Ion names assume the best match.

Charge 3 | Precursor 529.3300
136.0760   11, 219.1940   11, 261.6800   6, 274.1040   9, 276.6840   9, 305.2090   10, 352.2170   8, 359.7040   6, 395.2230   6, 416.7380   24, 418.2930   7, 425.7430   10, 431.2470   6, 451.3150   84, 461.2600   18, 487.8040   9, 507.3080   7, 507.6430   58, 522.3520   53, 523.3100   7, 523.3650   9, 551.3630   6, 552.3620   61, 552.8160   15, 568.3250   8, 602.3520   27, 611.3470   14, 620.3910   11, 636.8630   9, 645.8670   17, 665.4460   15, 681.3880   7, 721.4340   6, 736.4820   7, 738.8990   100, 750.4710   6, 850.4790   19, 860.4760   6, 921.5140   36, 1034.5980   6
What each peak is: y1 451.3150; y2 552.3620; y2^2+ 276.6840; y3 665.4460; y4 736.4820; b2 507.3080; b3 620.3910; b4 721.4340; b5 850.4790; b6 921.5140; b7 1034.5980; cleaved tag 305.2090
Best candidate: (+304.21)-TTLTQ(+0.98)AITK(+304.21)
Assignment confidence: 99%
Mods: an iTRAQ 8-plex tag on the N-terminus, deamidation on Q5 and an iTRAQ 8-plex tag on K9; Elemental formula: C56[13C]14H124N16[15N]2O22; Intensity explained: 36%; Bond coverage: 7 of 8; Taxon: Phaeodactylum tricornutum; Neutral mass: 1584.968 Da

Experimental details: The sample was sourced from Phaeodactylum tricornutum. Sample details: material: cells. Enzyme used for proteolysis: trypsin. The peptides were measured on LTQ Orbitrap Velos.